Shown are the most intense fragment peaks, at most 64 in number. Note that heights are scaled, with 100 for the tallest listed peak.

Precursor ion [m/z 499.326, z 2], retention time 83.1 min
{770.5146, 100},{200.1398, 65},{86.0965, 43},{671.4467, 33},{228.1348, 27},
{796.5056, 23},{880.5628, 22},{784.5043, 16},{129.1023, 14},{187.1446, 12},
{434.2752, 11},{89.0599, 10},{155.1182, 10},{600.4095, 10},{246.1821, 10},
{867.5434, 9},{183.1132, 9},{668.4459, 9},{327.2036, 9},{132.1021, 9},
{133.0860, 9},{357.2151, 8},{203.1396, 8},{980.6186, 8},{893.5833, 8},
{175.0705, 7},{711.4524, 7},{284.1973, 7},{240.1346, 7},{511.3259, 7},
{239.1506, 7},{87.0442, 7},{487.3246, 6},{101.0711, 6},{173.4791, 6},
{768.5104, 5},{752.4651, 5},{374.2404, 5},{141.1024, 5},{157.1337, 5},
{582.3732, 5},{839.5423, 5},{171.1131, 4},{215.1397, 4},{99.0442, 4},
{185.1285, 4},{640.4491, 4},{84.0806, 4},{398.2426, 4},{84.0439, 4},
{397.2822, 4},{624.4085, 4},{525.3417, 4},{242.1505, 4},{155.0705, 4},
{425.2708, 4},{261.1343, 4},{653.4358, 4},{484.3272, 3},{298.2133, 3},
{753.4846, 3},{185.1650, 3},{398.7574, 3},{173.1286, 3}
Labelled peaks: 246.18 = y2 | 374.24 = y3 | 487.32 = y4 | 600.41 = y5 | 671.45 = y6 | 770.51 = y7 | 228.13 = b2 | 327.20 = b3 | 398.24 = b4 | 511.33 = b5 | 624.41 = b6 | 752.47 = b7 | 880.56 = b8 | 357.22 = y3-NH3 | 753.48 = y7-NH3 | 200.14 = a2 | 157.13 = internal AL-CO | 171.11 = internal VA | 185.13 = internal AL | 242.15 = internal LQ | 284.20 = internal IVA | 298.21 = internal ALL | 397.28 = internal IVAL | 84.04 = imm Q-NH3 | 84.08 = imm K-NH3 | 86.10 = imm L/I | 101.07 = imm Q
Sequence: NIVALLQKV [firm]
Elemental formula: C46H84N12O12; Theoretical neutral mass: 996.6332 Da; Bond coverage: 7 of 8; Protein match: ATPase MORC2 (MORC2, Q9Y6X9); Protein positions: 1000-1008; Residues the ladder does not order: N1-I2
Apparently also in the isolation window: TLLRALQAL (2+, m/z 499.82): 132.10 = y1 | 203.14 = y2 | 215.14 = b2 | 484.33 = b4 | 668.45 = b6 | 784.50 = y7 | 796.51 = b7 | 867.54 = b8

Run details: Sample species: Homo sapiens. Sample details: run type: fraction series; strain: SK-N-MC expressing HLA-A*02:01; material: cells; health: Ewing sarcoma; treatment: untreated; extract: HLA class I peptides (bb7.2 immunoprecipitation); fraction: 7. Keep in mind that nobody digested this sample with a protease before measuring it. Instrument of acquisition: Orbitrap Fusion.